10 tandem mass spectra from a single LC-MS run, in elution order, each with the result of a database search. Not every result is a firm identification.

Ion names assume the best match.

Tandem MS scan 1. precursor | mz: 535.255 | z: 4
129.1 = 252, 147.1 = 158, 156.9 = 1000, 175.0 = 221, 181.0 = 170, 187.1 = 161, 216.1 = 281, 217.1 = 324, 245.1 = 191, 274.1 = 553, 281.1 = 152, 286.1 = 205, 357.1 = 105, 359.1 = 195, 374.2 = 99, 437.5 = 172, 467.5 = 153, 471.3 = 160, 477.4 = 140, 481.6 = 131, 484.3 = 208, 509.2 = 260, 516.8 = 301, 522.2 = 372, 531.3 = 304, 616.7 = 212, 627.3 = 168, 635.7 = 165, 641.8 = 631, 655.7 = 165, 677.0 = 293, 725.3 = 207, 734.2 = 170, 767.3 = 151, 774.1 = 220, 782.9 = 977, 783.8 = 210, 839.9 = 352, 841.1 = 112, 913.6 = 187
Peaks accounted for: y1 175.0; y2 274.1; y14++ 782.9; y14+++ 522.2; y15++ 839.9; y16++ 913.6; b2 216.1; y1-H2O or b3++ 156.9; y11++ or y17+++ 641.8
Likeliest peptide: SQPFNPDAAQANKN(+0.98)HQDVR - 0.30; else SQPFNPDAAQAN(+0.98)KNHQDVR - 0.30; else SQPFNPDAAQ(+0.98)ANKNHQDVR - 0.20; else SQPFNPDAAQANKNHQ(+0.98)DVR - 0.10
These differ only in where the modification sits.

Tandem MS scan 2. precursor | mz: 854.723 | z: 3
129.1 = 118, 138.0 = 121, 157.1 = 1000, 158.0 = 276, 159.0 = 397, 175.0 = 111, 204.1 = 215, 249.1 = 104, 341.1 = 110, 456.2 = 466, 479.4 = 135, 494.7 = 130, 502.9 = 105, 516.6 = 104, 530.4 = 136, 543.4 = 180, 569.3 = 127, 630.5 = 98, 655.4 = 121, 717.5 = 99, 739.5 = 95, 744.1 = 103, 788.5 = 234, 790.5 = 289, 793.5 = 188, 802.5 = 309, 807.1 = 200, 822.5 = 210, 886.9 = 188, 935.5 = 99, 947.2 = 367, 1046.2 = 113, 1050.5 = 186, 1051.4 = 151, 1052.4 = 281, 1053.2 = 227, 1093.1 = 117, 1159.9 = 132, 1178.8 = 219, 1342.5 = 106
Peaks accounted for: y1 175.0; y4 456.2; y5 543.4; b8 935.5; b9 1050.5; y1-H2O 157.1; b13-H2O++ 744.1; b20-H2O++ 1093.1; a7 793.5; b9 iso1 1051.4
Likeliest peptide: FRFQGNANDPDQNGNNTQSPPSR isolated at M+1 - 0.90

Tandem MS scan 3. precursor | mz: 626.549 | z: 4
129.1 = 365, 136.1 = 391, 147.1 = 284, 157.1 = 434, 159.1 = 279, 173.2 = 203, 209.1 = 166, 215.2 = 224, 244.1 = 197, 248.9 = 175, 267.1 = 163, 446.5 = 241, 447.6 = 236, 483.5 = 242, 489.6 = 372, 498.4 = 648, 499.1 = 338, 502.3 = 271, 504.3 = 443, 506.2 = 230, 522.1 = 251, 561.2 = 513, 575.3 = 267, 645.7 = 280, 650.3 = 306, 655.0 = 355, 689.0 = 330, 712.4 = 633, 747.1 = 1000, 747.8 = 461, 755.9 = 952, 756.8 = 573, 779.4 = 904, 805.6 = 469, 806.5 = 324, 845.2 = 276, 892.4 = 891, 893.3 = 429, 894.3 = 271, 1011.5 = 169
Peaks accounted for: y1 147.1; y5 650.3; y6 779.4; y7 892.4; b2 267.1; b9++ 561.2; b12++ 712.4; b13+++ 504.3; b14++ 805.6; b15+++ 575.3; y1-H2O 129.1; y7 iso1 893.3
Likeliest peptide: HELKNRDVEMGNSVIEENEMK isolated at M+2 - 0.99

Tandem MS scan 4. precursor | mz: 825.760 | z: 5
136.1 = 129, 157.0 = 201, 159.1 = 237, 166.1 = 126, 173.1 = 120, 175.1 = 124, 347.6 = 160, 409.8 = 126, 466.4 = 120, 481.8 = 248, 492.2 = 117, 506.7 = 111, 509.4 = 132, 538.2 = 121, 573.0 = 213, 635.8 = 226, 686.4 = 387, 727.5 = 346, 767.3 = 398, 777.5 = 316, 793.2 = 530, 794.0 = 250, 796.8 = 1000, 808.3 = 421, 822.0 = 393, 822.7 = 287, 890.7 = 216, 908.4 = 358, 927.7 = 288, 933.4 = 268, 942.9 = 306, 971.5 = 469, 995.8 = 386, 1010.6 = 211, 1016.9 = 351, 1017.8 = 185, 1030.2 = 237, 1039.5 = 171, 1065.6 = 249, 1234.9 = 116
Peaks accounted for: y1 175.1; y2++ 166.1; y5++ 347.6; y8++ 492.2; y11++ 635.8; y12++ 686.4; y15++ 908.4; y17++ 1030.2; y18++ 1065.6; y21++ 1234.9; y23+++ 890.7; y24+++ 933.4; y26+++ 1016.9; b10++ 481.8; b11++ 538.2; b14++ 727.5; precursor-H2O^5 822.0; Imm-Y 136.1; Imm-W 159.1
Likeliest peptide: SGPGGHRSPELSYQNSSDHANEEWETASESSDFSERR isolated at M+2 - 0.85

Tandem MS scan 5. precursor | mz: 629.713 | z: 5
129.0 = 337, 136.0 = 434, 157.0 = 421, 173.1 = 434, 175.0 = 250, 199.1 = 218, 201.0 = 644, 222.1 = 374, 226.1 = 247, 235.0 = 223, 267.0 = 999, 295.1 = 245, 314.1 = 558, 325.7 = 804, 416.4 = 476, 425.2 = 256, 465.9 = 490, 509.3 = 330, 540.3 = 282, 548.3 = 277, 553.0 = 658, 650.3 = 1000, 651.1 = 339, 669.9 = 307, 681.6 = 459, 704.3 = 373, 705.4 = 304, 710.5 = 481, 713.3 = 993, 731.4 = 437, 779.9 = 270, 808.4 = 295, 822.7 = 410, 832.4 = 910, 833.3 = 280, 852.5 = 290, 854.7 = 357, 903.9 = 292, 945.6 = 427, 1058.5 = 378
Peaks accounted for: y1 175.0; y3 425.2; y4 553.0; y5 650.3; y5++ 325.7; y7 808.4; y17++ 903.9; b2 295.1; b15++ 852.5; b21+++ 779.9; b23+++ 832.4; y1-H2O 157.0; a2 267.0; Imm-Y 136.0; y5 iso1 651.1
Likeliest peptide: MYPHRPVLMVISHAAPHGPEDSAPQYSR isolated at M+1 - 0.90

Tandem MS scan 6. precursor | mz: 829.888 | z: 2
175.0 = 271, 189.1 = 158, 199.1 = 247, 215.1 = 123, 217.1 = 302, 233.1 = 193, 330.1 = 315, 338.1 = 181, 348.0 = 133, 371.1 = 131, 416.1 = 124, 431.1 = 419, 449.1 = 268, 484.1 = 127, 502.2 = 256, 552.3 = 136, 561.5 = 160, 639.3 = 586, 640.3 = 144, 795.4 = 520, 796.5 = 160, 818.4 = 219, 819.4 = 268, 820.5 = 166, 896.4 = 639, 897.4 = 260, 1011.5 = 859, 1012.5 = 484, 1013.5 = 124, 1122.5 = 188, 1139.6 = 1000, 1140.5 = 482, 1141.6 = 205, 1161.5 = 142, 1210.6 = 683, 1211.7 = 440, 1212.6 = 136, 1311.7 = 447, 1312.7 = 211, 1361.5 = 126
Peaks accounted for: y1 175.0; y2 338.1; y4 552.3; y5 639.3; y7 795.4; y8 896.4; y9 1011.5; y10 1139.6; y11 1210.6; y12 1311.7; b2 217.1; b3 348.0; b4 449.1; y10-NH3 1122.5; b2-H2O 199.1; b3-H2O 330.1; b4-H2O 431.1; b5-H2O 502.2; a2 189.1; y5 iso1 640.3; y7 iso1 796.5; y8 iso1 897.4; y9 iso1 1012.5; y10 iso1 1140.5; y11 iso1 1211.7; y12 iso1 1312.7
Likeliest peptide: DTMTAQN(+0.98)TGVSTLYR - 0.95

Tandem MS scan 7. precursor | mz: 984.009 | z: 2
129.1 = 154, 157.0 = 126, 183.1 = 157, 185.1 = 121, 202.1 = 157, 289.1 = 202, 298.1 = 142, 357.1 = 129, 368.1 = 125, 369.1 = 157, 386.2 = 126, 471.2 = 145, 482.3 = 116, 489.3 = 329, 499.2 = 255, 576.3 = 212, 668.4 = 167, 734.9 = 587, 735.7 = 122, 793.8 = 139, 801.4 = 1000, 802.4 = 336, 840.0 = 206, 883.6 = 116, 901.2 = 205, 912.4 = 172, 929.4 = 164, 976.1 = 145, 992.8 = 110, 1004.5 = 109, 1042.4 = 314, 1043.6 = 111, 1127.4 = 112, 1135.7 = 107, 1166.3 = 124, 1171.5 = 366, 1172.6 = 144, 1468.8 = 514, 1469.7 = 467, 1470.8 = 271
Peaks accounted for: y5 489.3; y6 576.3; y8 801.4; y9 929.4; y10 1042.4; y11 1171.5; y14 1468.8; y14++ 734.9; y16++ 840.0; y17++ 883.6; b2 202.1; b3 289.1; b4 386.2; b5 499.2; y1-H2O 129.1; y9-NH3 912.4; b2-NH3 185.1; b4-H2O 368.1; b4-NH3 369.1; b5-NH3 482.3; a5 or y5-H2O 471.2; y8 iso1 802.4; y10 iso1 1043.6; y11 iso1 1172.6; y14 iso1 1469.7
Likeliest peptide: SNSPLPSIQ(+0.98)LQPQSPSASK - 0.95

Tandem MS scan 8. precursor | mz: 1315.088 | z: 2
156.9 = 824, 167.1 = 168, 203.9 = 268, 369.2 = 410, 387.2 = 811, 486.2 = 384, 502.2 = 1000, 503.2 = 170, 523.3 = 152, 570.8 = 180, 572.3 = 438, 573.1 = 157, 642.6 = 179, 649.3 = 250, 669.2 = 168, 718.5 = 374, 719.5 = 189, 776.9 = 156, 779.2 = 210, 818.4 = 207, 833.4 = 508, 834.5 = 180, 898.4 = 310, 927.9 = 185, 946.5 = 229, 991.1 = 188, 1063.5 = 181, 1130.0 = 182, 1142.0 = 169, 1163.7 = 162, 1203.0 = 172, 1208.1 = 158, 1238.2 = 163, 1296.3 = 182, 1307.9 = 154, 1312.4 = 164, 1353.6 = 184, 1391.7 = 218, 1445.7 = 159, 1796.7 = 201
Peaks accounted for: y5 502.2; y6 649.3; y8 833.4; y9 946.5; b6 572.3; b7 669.2; b17++ 898.4; y4-H2O 387.2; b4-NH3 369.2; y5 iso1 503.2; b6 iso1 573.1; y8 iso1 834.5
Likeliest peptide: RGDGSVPEYGGSNYENIPSFPGMTP isolated at M+1 - 0.90

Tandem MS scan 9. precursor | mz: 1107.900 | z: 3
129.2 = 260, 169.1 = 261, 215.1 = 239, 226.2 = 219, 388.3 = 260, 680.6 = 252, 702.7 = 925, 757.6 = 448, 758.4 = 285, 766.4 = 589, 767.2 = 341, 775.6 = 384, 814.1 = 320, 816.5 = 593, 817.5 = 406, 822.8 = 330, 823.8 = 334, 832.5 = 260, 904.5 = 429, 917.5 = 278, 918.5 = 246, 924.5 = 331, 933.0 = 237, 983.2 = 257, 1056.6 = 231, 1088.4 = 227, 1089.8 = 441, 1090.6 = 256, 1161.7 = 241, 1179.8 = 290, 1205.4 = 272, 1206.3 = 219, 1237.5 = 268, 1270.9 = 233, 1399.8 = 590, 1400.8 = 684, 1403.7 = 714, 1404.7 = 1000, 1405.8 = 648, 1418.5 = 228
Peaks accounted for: y3 388.3; y7 816.5; y8 917.5; y12 1403.7; y12++ 702.7; b15++ 775.6; b15-H2O++ 766.4; y10-NH3 or a11 1161.7
Likeliest peptide: KEQGTLTGMNETSATLIAAPQNFTPSMILQK isolated at M+1 - 0.45; else KEQGTLTGMN(+0.98)ETSATLIAAPQNFTPSMILQK - 0.10

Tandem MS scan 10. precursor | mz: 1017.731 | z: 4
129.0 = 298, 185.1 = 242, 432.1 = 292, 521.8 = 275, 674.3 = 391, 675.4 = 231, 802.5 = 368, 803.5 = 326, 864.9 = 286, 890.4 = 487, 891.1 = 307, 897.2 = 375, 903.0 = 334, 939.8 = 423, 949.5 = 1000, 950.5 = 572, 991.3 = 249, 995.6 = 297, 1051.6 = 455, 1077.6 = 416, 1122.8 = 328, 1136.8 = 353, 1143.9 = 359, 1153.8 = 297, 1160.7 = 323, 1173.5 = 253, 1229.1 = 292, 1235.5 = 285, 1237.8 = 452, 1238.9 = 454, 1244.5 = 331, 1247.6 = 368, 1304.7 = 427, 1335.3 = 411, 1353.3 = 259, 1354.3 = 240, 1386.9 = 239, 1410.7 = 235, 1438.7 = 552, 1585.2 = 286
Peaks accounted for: y3 432.1; y5 674.3; y6 802.5; y7 949.5; y8 1077.6; b24++ 1304.7; b26++ 1410.7; y33+++ or b23-H2O++ 1238.9; y10 or b23++ 1247.6; y7 iso1 950.5
Likeliest peptide: CSYADHSNKEEIEDVSGILQCTANVLGLQFQEIQER isolated at M+1 - 0.75; else CSYADHSNKEEIEDVSGILQCTAN(+0.98)VLGLQFQEIQER - 0.05
Deamidation and a 13C precursor both add about 1 Da.

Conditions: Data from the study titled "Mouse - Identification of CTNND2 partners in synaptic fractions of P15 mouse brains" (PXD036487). The sample material stems from Mus musculus. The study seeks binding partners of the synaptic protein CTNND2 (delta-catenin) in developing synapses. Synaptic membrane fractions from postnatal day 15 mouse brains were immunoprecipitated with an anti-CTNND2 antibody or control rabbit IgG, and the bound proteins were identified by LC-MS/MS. Recorded for this sample: strain: Swiss; material: brain synaptic membrane fraction; time: postnatal day 15. Enzymatic digestion was performed using trypsin. Data were collected with HCD fragmentation on Orbitrap Fusion. Fragments were measured at unit resolution, so match them within 0.5 m/z.